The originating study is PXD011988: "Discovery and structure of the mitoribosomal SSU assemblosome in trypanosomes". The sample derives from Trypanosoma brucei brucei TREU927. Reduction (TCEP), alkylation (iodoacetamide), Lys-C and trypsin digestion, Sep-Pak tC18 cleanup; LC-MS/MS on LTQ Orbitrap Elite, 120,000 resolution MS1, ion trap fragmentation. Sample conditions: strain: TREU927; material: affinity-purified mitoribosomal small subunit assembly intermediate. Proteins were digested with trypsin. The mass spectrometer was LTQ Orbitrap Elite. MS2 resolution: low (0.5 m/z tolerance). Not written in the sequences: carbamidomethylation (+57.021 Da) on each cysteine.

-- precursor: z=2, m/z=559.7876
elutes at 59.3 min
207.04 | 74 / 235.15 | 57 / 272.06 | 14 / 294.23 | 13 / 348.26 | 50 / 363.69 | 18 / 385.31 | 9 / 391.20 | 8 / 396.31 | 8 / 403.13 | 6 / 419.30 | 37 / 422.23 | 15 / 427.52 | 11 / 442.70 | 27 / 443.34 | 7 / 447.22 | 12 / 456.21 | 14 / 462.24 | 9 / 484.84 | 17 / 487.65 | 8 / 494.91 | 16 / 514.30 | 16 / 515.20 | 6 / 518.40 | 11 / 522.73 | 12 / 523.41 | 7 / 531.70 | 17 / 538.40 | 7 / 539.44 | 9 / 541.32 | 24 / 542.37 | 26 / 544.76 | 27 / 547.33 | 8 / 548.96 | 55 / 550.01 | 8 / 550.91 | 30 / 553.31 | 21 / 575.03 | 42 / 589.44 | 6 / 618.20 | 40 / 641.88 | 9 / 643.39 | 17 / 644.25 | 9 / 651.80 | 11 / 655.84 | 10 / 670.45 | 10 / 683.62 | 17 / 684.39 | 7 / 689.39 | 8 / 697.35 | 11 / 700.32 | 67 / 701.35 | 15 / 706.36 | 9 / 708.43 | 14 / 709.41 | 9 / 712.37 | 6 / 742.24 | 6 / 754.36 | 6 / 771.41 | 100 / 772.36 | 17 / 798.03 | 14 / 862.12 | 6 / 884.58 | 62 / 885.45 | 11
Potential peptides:
- SFIAFMQFK, probability 99%
Mods: none | Elemental formula: C55H79N11O12S | Monoisotopic mass: 1117.5630 Da | Error: -2.1 ppm | Share of listed intensity explained: 47% | Bond coverage: 6 of 8 | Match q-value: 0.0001 | From protein: Uncharacterized protein (Tb03.26J7.200, Q580M9) | Location: 107-115 | Species: Trypanosoma brucei | Neutral mass: 1117.561 Da | Stretches of unproven order: S1-F2, F8-K9
Fragment matches: 207.04 a2; 235.15 b2; 294.23 y2; 348.26 b3; 419.30 b4; 422.23 y3; 538.40 a5; 550.91 parent-H2O^2; 553.31 y4; 697.35 b6; 700.32 y5; 701.35 y5 iso1; 754.36 y6-NH3; 771.41 y6; 772.36 y6 iso1; 884.58 y7; 885.45 y7 iso1